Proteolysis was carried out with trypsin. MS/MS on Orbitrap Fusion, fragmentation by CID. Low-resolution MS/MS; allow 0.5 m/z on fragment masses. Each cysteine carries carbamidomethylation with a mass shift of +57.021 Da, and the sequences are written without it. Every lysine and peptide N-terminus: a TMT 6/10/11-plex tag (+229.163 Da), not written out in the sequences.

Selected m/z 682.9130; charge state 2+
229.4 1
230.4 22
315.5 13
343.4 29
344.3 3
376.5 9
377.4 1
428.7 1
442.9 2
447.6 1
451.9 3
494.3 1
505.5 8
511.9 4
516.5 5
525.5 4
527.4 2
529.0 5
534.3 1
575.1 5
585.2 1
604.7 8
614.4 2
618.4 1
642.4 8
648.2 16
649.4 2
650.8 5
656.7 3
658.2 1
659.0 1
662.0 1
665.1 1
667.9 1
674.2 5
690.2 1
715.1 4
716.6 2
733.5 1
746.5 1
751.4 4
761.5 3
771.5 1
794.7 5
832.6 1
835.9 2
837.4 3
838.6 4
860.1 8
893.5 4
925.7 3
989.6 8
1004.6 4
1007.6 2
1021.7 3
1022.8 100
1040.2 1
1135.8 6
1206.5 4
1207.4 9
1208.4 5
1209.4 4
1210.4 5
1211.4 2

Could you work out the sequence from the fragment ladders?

Converting the precursor at m/z 682.9130 (2+) to neutral mass gives 1363.811 Da.

y ladder (C-terminus first), start = water + proton (19.018):
y1 376.5: +357.5 = K(+229.16)
y2 505.5: +129.0 = E
y3 604.7: +99.2 = V
y5 838.6: +233.9 = possibly A + Y, or F + S, or H + P, or M(+15.99) + S (order not shown)
y6 925.7: +87.1 = S
y7 1022.8: +97.1 = P
The whole peptide (MH+) lies 342.0 above the last y ion, matching L/I with the terminal +229.16

b-ion ladder, read starting at the N-terminus, from a single proton (1.007):
b1 343.4: +342.4 = L/I with the terminal +229.16
b? 614.4: +271.0 = possibly D + R (order not shown)
b? 761.5: +147.1 = F
b? 989.6: +228.1 = possibly D + L/I, or E + V, or M + P, or N + N (order not shown)
MH+ minus water minus the last b ion: 357.2 = K(+229.16)

Between the cleavages of b 614.4 and y 838.6, by the precursor mass: 87.2 = S

Result: LPSSFVEK, 1363.812 Da (calculated). Note that the steps do not separate L from I.

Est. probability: 0.99
Peak annotations:
  1022.8 y7
  343.4 b1
  315.5 a1
  376.5 y1
  604.7 y3
  989.6 b7
  505.5 y2
  674.2 p-H2O++
  838.6 y5
  511.9 y7++
  761.5 b5
  925.7 y6
  614.4 b4
  377.4 y1 iso1